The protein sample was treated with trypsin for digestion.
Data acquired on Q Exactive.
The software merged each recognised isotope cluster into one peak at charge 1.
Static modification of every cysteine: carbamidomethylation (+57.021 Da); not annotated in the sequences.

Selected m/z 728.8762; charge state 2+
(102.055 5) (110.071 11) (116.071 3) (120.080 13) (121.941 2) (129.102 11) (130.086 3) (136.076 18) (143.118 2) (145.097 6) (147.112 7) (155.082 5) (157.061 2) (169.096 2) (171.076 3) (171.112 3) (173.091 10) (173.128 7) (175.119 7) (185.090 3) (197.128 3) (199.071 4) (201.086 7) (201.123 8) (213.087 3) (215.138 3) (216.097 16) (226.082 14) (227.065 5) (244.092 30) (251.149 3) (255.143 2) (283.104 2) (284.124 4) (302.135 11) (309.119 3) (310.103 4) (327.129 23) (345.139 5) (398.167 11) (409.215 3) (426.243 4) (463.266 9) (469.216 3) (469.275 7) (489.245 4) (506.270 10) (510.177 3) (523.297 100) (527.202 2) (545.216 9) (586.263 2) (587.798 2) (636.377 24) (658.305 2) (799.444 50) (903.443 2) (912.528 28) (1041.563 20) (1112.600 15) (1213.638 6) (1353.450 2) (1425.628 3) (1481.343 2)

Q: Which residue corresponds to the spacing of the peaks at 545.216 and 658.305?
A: The step is 113.089; leucine or isoleucine (L/I) has residue mass 113.084 and matches it.

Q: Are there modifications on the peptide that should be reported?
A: Nope.

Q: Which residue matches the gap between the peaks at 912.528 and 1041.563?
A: Observed difference: 129.035. Matching residue: glutamate (E). Residue mass: 129.043.

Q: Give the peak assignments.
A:
Imm-E	102.055
Imm-Y	136.076
internal TA-CO	145.097
internal PG	155.082
internal TA	173.091
y1	175.119
internal AE	201.086
a2	216.097
b2-H2O	226.082
b2-NH3	227.065
b2	244.092
y2-NH3	255.143
internal ETA-H2O	284.124
internal ETA	302.135
b3-H2O	327.129
b3	345.139
b4-H2O	398.167
y4-NH3	409.215
y4	426.243
y5-NH3	506.270
y5	523.297
b5-H2O	527.202
b5	545.216
y6	636.377
b6	658.305
y7	799.444
y8	912.528
y9	1041.563
y10	1112.600
y11	1213.638

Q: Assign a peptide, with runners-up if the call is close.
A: NETAEIYIPPGPR - 99%

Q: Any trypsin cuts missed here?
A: No missed sites.

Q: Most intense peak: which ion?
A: The peak at m/z 523.297 is assigned to y5, which represents the last 5 residues (PPGPR), charge 1+.

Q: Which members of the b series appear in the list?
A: b2, b3, b5 and b6.

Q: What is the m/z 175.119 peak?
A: The peak at m/z 175.119 is the ion y1, which here means the last residue (R), charge 1+.